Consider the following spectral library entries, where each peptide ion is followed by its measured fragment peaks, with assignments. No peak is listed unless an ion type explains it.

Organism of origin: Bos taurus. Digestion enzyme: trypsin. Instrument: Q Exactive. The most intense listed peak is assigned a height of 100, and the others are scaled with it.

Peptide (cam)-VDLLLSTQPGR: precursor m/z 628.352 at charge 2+
129.10	81	a1
175.12	17	y1
244.13	16	a2
272.12	100	b2
312.17	16	y3-17
329.19	20	y3
385.21	48	b3
457.25	6	y4
498.29	13	b4
558.30	10	y5
645.33	46	y6
758.41	71	y7
871.50	35	y8
984.58	28	y9
1099.60	17	y10
Estimated probability: 90%

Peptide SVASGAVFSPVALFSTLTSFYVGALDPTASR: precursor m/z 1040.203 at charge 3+
216.10	2	int ASG
258.14	3	b3
262.15	3	y2
268.16	4	int PVA
284.16	3	int SPV
287.13	4	int ASGA
315.17	2	int VASG
333.19	2	y3
355.20	3	int SPVA
381.25	3	int PVAL
384.19	7	b5-18
445.24	2	a6
455.22	18	b6-18
473.23	7	b6
513.28	4	y5-18
514.26	4	y5-17
528.32	3	int PVALF
531.29	100	y5
544.31	2	a7
554.29	7	b7-18
572.30	6	b7
615.35	7	int PVALFS
646.31	13	y6
701.36	3	b8-18
719.37	3	b8
759.40	9	y7
788.39	3	b9-18
806.40	3	b9
830.43	11	y8
887.46	41	y9
986.52	19	y10
1045.57	2	a12
1073.56	4	b12
1149.59	17	y11
1186.64	4	b13
1296.65	9	y12
1383.69	9	y13
1484.73	9	y14
1597.82	2	y15
1785.90	2	y17
Estimated probability: 98%